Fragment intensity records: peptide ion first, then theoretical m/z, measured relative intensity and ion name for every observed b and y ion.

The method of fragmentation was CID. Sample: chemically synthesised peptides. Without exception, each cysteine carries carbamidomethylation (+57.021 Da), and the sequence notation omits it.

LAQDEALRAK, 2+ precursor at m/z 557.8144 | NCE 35
185.128   9 [b2], 218.150   9 [y2], 279.690   2 [y5^2]
313.187   10 [b3], 344.211   4 [y6^2], 374.251   34 [y3]
401.725   4 [y7^2], 428.214   28 [b4], 449.243   4 [b8^2]
465.754   74 [y8^2], 484.762   3 [b9^2], 487.335   62 [y4]
501.272   100 [y9^2], 557.257   1 [b5], 558.372   1 [y5]
628.294   6 [b6], 687.415   90 [y6], 741.378   3 [b7]
802.442   83 [y7], 897.479   25 [b8], 930.500   30 [y8]
968.516   20 [b9], 1001.537   6 [y9]

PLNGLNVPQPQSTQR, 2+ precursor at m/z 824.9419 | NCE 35
303.178   1 [y2], 325.187   2 [b3], 382.208   2 [b4]
404.225   2 [y3], 471.244   1 [y8^2], 491.257   4 [y4]
495.293   2 [b5], 609.336   4 [b6], 619.316   1 [y5]
634.341   1 [y11^2], 662.852   1 [y12^2], 708.404   28 [b7]
716.369   22 [y6], 719.873   3 [y13^2], 776.416   1 [y14^2]
805.457   1 [b8], 844.427   2 [y7], 933.515   7 [b9]
941.480   100 [y8], 1030.568   1 [b10], 1040.548   9 [y9]
1154.591   12 [y10], 1158.627   1 [b11], 1245.659   1 [b12]
1267.675   1 [y11], 1324.697   2 [y12], 1346.706   1 [b13]
1438.740   1 [y13], 1474.765   1 [b14]

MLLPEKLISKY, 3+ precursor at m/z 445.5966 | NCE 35
182.081   2 [y1], 199.108   2 [y3^2], 245.132   23 [b2]
255.650   1 [y4^2], 310.176   1 [y2], 312.192   3 [y5^2]
358.216   10 [b3], 376.239   1 [y6^2], 397.208   5 [y3]
413.249   2 [b7^2], 455.269   4 [b4], 469.791   1 [b8^2]
489.287   51 [y8^2], 510.292   4 [y4], 545.829   100 [y9^2]
584.311   1 [b5], 602.371   49 [y10^2], 623.376   2 [y5]
712.406   1 [b6], 751.471   1 [y6], 825.490   1 [b7]
880.514   1 [y7], 938.574   1 [b8], 977.567   1 [y8]
1025.606   1 [b9]

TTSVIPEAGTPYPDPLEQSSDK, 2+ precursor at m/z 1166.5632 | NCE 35
349.172   1 [y3], 389.203   2 [b4], 436.204   1 [y4]
502.287   6 [b5], 564.262   2 [y5], 599.340   1 [b6]
688.322   1 [y12^2], 693.305   3 [y6], 728.383   2 [b7]
738.846   1 [y13^2], 799.420   3 [b8], 802.876   1 [y15^2]
856.441   3 [b9], 867.397   1 [y16^2], 903.442   25 [y8]
915.923   100 [y17^2], 957.489   15 [b10], 972.465   18 [y18^2]
1018.469   1 [y9], 1022.000   1 [y19^2], 1054.542   1 [b11]
1065.516   4 [y20^2], 1115.521   22 [y10], 1217.605   6 [b12]
1278.585   2 [y11], 1314.658   1 [b13], 1375.638   54 [y12]
1429.685   7 [b14], 1476.685   8 [y13], 1533.707   19 [y14]
1604.744   9 [y15], 1639.821   1 [b16], 1733.786   1 [y16]
1768.864   2 [b17], 1830.839   58 [y17], 1896.923   1 [b18]
1943.923   2 [y18], 1983.955   1 [b19]

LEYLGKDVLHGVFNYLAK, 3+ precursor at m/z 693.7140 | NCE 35
218.150   3 [y2], 243.134   17 [b2], 331.234   3 [y3]
378.208   2 [y6^2], 406.197   16 [b3], 410.216   3 [b7^2]
427.742   2 [y7^2], 456.253   4 [y8^2], 494.297   6 [y4]
516.292   4 [b9^2], 519.281   9 [b4], 524.782   24 [y9^2]
576.303   10 [b5], 581.324   21 [y10^2], 584.822   29 [b10^2]
608.340   11 [y5], 613.332   100 [b11^2], 630.859   38 [y11^2]
662.867   45 [b12^2], 688.372   10 [y12^2], 704.398   14 [b6]
736.401   8 [b13^2], 752.420   19 [y13^2], 755.409   29 [y6]
780.930   64 [y14^2], 793.422   10 [b14^2], 819.425   29 [b7]
837.472   48 [y15^2], 854.477   20 [y7], 874.954   16 [b15^2]
911.499   65 [y8], 919.004   52 [y16^2], 931.496   19 [b16^2]
967.015   27 [b17^2], 983.525   18 [y17^2], 1031.577   20 [b9]
1048.557   10 [y9], 1161.641   2 [y10], 1168.636   1 [b10]
1260.710   1 [y11], 1324.726   1 [b12], 1375.737   1 [y12]
1471.794   1 [b13], 1585.837   1 [b14], 1748.901   1 [b15]

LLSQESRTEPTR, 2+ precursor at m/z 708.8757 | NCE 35
227.175   4 [b2], 276.167   2 [y2], 314.207   3 [b3]
373.219   68 [y3], 380.209   1 [y6^2], 423.725   21 [y7^2]
442.266   2 [b4], 458.248   2 [b8^2], 488.246   2 [y8^2]
502.262   6 [y4], 522.770   1 [b9^2], 552.276   5 [y9^2]
571.296   8 [b10^2], 571.309   8 [b5], 595.792   9 [y10^2]
603.310   17 [y5], 621.820   2 [b11^2], 652.334   6 [y11^2]
658.341   3 [b6], 759.411   1 [y6], 814.442   9 [b7]
846.443   7 [y7], 915.489   9 [b8], 975.485   1 [y8]
1044.532   100 [b9], 1103.544   1 [y9], 1141.585   1 [b10]
1190.576   1 [y10], 1242.632   14 [b11], 1303.660   1 [y11]

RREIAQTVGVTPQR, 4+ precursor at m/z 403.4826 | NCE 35
148.089   1 [b3^3], 152.092   1 [y2^2], 157.108   2 [b2^2]
175.119   21 [y1], 200.619   24 [y3^2], 209.463   1 [b5^3]
251.143   27 [y4^2], 278.172   1 [b4^2], 285.831   5 [b7^3]
300.677   2 [y5^2], 313.210   34 [b2], 329.188   9 [y6^2]
400.230   1 [y3], 404.567   1 [b11^3], 428.243   2 [b7^2]
436.918   1 [b12^3], 442.252   12 [b3], 493.275   1 [y9^2]
501.278   28 [y4], 528.793   1 [y10^2], 555.336   1 [b4]
555.823   100 [b10^2], 585.336   1 [y11^2], 600.346   2 [y5]
606.346   35 [b11^2], 626.373   1 [b5], 654.873   1 [b12^2]
657.368   26 [y6], 727.907   1 [y13^2], 754.432   1 [b6]
756.436   1 [y7], 855.480   1 [b7], 857.484   1 [y8]
954.548   1 [b8], 1011.569   1 [b9]

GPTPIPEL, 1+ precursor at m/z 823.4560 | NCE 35
256.129   2 [b3], 261.145   1 [y2], 353.182   2 [b4]
358.197   100 [y3], 466.266   74 [b5], 471.281   1 [y4]
563.319   2 [b6], 568.334   98 [y5], 669.382   8 [y6]
692.361   25 [b7], 766.435   1 [y7]

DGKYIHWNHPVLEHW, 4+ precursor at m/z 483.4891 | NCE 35
151.079   1 [b3^2], 171.582   1 [y2^2], 173.056   1 [b2]
205.097   29 [y1], 232.611   1 [b4^2], 236.103   1 [y3^2]
289.153   6 [b5^2], 292.645   1 [y4^2], 300.817   4 [b7^3]
301.151   5 [b3], 306.492   1 [y7^3], 342.156   19 [y2]
342.179   19 [y5^2], 344.507   20 [y8^3], 406.533   4 [y9^3]
416.868   5 [b10^3], 459.235   6 [y7^2], 464.214   7 [b4]
471.199   5 [y3], 487.586   2 [b12^3], 489.914   6 [y11^3]
507.743   19 [b8^2], 516.257   12 [y8^2], 544.269   31 [y12^3]
584.283   100 [y4], 609.296   38 [y9^2], 624.799   4 [b10^2]
674.333   10 [b11^2], 677.826   7 [y10^2], 683.351   21 [y5]
714.357   15 [b6], 730.875   6 [b12^2], 734.368   1 [y11^2]
780.404   19 [y6], 795.397   97 [b13^2], 815.899   2 [y12^2]
900.436   2 [b7], 908.458   1 [y14^2], 917.463   3 [y7]
1014.479   6 [b8], 1031.506   1 [y8], 1151.538   1 [b9]
1217.585   1 [y9], 1347.659   1 [b11], 1460.743   1 [b12]

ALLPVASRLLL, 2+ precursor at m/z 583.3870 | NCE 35
185.128   5 [b2], 245.186   6 [y2], 298.213   16 [b3]
336.724   1 [y6^2], 358.270   1 [y3], 395.265   1 [b4]
404.756   3 [b8^2], 434.784   72 [y8^2], 461.298   26 [b9^2]
491.326   24 [y9^2], 494.334   2 [b5], 514.371   3 [y4]
517.840   100 [b10^2], 547.868   1 [y10^2], 565.371   10 [b6]
601.403   4 [y5], 652.403   1 [b7], 672.440   3 [y6]
771.509   1 [y7], 808.504   5 [b8], 868.561   51 [y8]
921.588   24 [b9], 981.646   2 [y9], 1034.672   3 [b10]

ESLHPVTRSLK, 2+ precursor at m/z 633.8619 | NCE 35
217.082   1 [b2], 260.197   1 [y2], 330.166   1 [b3]
347.229   2 [y3], 352.227   1 [y6^2], 382.701   1 [b7^2]
400.753   2 [y7^2], 460.751   7 [b8^2], 467.225   26 [b4]
469.283   13 [y8^2], 503.330   2 [y4], 504.267   3 [b9^2]
525.825   5 [y9^2], 560.809   27 [b10^2], 564.278   1 [b5]
569.341   11 [y10^2], 604.378   5 [y5], 663.346   2 [b6]
703.446   3 [y6], 764.394   1 [b7], 800.499   100 [y7]
920.495   1 [b8], 937.558   5 [y8], 1007.527   1 [b9]
1050.642   1 [y9], 1120.611   6 [b10], 1137.674   1 [y10]

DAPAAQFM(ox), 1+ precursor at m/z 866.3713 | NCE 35
284.124   1 [b3], 313.122   3 [y2], 355.161   1 [b4]
426.198   4 [b5], 441.180   8 [y3], 512.217   7 [y4]
554.257   15 [b6], 583.254   1 [y5], 680.307   100 [y6]
701.325   33 [b7], 751.344   2 [y7]

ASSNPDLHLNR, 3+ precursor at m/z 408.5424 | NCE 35
145.085   1 [y2^2], 159.076   12 [b2], 175.119   2 [y1]
246.108   1 [b3], 270.156   1 [y4^2], 289.162   2 [y2]
326.698   28 [y5^2], 360.151   5 [b4], 384.212   3 [y6^2]
402.246   18 [y3], 411.691   1 [b8^2], 432.738   51 [y7^2]
457.204   1 [b5], 468.233   1 [b9^2], 489.759   18 [y8^2]
525.254   4 [b10^2], 533.275   100 [y9^2], 539.305   3 [y4]
572.231   8 [b6], 576.791   36 [y10^2], 652.389   1 [y5]
685.315   1 [b7], 864.469   1 [y7]

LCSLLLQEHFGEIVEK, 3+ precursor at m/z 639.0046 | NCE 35
188.116   1 [y3^2], 274.122   50 [b2], 276.155   4 [y2]
309.179   1 [y5^2], 361.154   10 [b3], 375.224   4 [y3]
411.224   3 [y7^2], 474.238   7 [b4], 479.753   7 [y8^2]
488.308   7 [y4], 544.275   6 [y9^2], 547.787   4 [b9^2]
587.322   8 [b5], 608.304   15 [y10^2], 617.350   4 [y5]
621.321   24 [b10^2], 649.832   1 [b11^2], 664.846   50 [y11^2]
674.372   10 [y6], 700.406   5 [b6], 714.353   4 [b12^2]
721.388   50 [y12^2], 770.895   1 [b13^2], 777.930   79 [y13^2]
828.465   3 [b7], 901.461   100 [y15^2], 957.507   2 [b8]
958.499   7 [y8], 1087.542   4 [y9], 1094.566   1 [b9]
1215.600   3 [y10], 1328.684   1 [y11], 1427.699   1 [b12]
1441.769   1 [y12], 1639.851   1 [b14], 1641.885   1 [y14]